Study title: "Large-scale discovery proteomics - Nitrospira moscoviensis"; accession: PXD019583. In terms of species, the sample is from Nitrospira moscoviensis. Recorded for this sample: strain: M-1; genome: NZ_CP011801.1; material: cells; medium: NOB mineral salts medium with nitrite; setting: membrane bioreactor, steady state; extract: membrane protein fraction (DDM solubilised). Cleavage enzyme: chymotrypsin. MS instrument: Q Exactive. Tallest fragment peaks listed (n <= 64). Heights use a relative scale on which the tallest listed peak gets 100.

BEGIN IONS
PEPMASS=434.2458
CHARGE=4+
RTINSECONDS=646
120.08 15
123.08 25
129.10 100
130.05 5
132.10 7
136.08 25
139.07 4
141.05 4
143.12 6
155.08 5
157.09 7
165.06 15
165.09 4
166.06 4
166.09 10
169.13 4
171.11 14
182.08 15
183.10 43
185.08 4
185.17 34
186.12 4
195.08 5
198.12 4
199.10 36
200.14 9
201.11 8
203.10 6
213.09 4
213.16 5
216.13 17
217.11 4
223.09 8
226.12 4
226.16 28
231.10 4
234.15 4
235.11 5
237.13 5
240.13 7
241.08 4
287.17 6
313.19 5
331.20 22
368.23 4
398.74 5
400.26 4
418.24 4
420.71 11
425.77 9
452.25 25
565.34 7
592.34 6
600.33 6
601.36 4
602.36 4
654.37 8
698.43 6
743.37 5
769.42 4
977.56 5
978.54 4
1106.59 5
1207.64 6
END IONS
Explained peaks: 234.15 y2 +KS, 331.20 y3 +P, 601.36 y6 +AAK, 698.43 y7 +P, 654.37 y13(2+), 769.42 y15(2+) +TE, 216.13 y2-H2O, 313.19 y3-H2O, 418.24 y9-NH3(2+), 169.13 a2
Candidate sequences:
- VPTEGERLGPPAAKPKS: 90%
Theoretical neutral mass: 1732.9472 Da; Error: +4.0 ppm; Intensity explained: 11%; Cleavages seen: 6 of 16; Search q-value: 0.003; Protein match: Cell shape-determining protein MreC (NITMOv2_0869, A0A0K2G8W5); Observed mass: 1732.954 Da; Order not shown by the fragments: V1-P2, T3-E4, G5-P10, A12-K14, K16-S17